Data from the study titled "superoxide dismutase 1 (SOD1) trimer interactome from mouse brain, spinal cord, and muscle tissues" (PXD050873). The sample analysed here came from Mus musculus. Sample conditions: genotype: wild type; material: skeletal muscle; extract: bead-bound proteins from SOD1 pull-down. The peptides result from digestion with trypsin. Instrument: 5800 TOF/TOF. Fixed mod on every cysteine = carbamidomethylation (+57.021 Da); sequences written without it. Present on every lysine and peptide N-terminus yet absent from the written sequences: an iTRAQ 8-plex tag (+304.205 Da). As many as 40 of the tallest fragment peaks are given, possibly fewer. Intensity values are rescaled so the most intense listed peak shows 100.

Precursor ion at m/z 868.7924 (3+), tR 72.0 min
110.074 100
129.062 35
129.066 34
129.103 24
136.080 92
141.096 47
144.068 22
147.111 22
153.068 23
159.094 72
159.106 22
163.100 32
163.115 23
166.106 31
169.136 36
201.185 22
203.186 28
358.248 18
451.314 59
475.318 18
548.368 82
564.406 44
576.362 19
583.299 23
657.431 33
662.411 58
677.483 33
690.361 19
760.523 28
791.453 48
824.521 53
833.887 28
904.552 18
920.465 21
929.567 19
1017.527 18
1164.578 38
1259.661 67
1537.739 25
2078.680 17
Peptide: GITWGEDTLMEYLENPK
Confidence in the match: 99%
Alternative assignments: -
Precursor mass error: +5.8 ppm | Share of listed intensity explained: 29% | Backbone bonds with an ion: 8 of 16 | From protein: Cytochrome c, somatic (Cycs, P62897) | Location: 57-73 | Neutral mass: 2603.355 Da | Order not shown by the fragments: G1-I2, W4-T8, L9-E11, Y12-L13
Annotated peaks:
110.074 100 ?
129.062 35 ?
129.066 34 ?
129.103 24 ?
136.080 92 ?
141.096 47 ?
144.068 22 ?
147.111 22 ?
153.068 23 ?
159.094 72 ?
159.106 22 ?
163.100 32 ?
163.115 23 ?
166.106 31 ?
169.136 36 ?
201.185 22 ?
203.186 28 ?
358.248 18 ?
451.314 59 y1
475.318 18 b2
548.368 82 y2
564.406 44 ?
576.362 19 b3
583.299 23 ?
657.431 33 ?
662.411 58 y3
677.483 33 ?
690.361 19 ?
760.523 28 ?
791.453 48 y4
824.521 53 ?
833.887 28 ?
904.552 18 ?
920.465 21 ?
929.567 19 ?
1017.527 18 ?
1164.578 38 b8
1259.661 67 b9-H2O
1537.739 25 b11
2078.680 17 ?